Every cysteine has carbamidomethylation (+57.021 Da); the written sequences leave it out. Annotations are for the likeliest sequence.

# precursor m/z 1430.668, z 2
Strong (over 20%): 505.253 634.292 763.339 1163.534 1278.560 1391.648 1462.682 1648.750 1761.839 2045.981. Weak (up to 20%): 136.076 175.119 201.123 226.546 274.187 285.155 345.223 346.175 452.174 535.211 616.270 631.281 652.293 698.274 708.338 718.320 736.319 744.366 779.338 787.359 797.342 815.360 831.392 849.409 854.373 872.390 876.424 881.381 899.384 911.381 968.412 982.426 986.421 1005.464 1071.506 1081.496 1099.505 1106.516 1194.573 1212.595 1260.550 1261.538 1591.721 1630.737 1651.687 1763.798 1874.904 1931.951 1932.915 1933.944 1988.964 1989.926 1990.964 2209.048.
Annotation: 136.076: immonium Y, 175.119: y(1), 201.123: b(2), 274.187: y(2), 285.155: int GGGL, 345.223: y(3), 346.175: b(3)-H2O, 505.253: y(4), 634.292: y(5), 652.293: b(7), 763.339: y(6), 787.359: y(14)-H2O++, 797.342: b(8)-H2O, 815.360: b(8), 854.373: b(9)-H2O, 876.424: y(7), 911.381: b(10)-H2O, 968.412: b(11)-H2O, 986.421: b(11), 1005.464: y(8), 1071.506: a(12), 1081.496: b(12)-H2O, 1099.505: b(12), 1106.516: y(9), 1163.534: y(10), 1194.573: b(13)-H2O, 1212.595: b(13), 1260.550: y(11)-H2O, 1261.538: y(11)-NH3, 1278.560: y(11), 1391.648: y(12), 1462.682: y(13), 1591.721: y(14), 1630.737: y(15)-H2O, 1648.750: y(15), 1761.839: y(16), 1874.904: y(17), 1931.951: y(18), 1988.964: y(19), 2045.981: y(20), 2209.048: y(21)
Possible identities:
#1 VTYSGSGYGGGLIGEAIDGTEIEECAVR (0.99)
PTMs: only the fixed ones
Chemical formula: C121H190N32O46S
Explained intensity: 84%
Bonds covered: 22 of 27
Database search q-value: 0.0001
Protein: Uncharacterized protein (Ferpe_1999, H9UEV4)

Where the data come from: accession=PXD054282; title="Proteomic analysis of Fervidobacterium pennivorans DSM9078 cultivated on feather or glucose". The specimen is from Fervidobacterium pennivorans DSM 9078. The sample: strain: DSM 9078; genome: CP003260. Enzyme used for proteolysis: trypsin. Data acquired on Orbitrap Exploris 480.